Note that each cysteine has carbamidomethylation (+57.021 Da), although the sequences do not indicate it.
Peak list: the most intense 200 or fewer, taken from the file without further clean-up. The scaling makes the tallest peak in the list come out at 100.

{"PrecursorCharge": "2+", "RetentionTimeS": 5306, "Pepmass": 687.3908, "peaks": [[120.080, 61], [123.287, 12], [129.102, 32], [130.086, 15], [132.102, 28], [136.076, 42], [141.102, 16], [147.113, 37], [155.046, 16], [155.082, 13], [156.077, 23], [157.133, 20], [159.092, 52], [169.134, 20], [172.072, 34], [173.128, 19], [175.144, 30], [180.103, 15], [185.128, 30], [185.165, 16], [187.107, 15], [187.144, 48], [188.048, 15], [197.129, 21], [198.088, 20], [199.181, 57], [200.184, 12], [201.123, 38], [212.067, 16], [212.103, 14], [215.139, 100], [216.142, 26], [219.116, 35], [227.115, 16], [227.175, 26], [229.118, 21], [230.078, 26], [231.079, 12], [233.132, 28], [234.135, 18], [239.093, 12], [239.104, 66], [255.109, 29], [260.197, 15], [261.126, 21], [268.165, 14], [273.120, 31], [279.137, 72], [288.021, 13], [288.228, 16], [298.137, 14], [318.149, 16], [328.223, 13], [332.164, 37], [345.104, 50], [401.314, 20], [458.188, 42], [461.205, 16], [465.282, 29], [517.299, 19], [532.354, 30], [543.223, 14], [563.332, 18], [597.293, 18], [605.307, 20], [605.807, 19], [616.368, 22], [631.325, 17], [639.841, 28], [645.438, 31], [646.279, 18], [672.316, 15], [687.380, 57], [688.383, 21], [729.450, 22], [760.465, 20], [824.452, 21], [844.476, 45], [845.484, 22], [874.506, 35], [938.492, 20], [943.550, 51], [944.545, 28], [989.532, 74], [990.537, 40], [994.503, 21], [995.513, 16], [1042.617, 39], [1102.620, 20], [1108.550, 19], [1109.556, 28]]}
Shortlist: {"LAM[+15.9949]VVDIVQELK": "99%"}
Mods: oxidation on M3 | Chemical formula: C61H108N14O19S | Precursor mass error: +2.5 ppm | Bonds covered: 9 of 11 | Species: Homo sapiens | Order not fixed by the main ion series: L1-A2, Q9-E10
Ion assignments: {"129.10": "y1-18", "130.09": "y1-17", "147.11": "y1", "157.13": "a2", "185.13": "b2", "260.20": "y2", "268.17": "b3-64", "332.16": "b3", "517.30": "y4", "616.37": "y5", "729.45": "y6", "844.48": "y7", "845.48": "y7 13C", "943.55": "y8", "944.55": "y8 13C", "1042.62": "y9"}

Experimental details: The analysed material came from Homo sapiens. Conditions of this sample: strain: SMS-CTR; material: rhabdomyosarcoma cell line; genotype: HRAS Q61K mutant; extract: multiplexed kinase inhibitor bead enrichment. Digestion enzyme: trypsin. The fragmentation method was HCD, and the measurements were made on Q Exactive HF.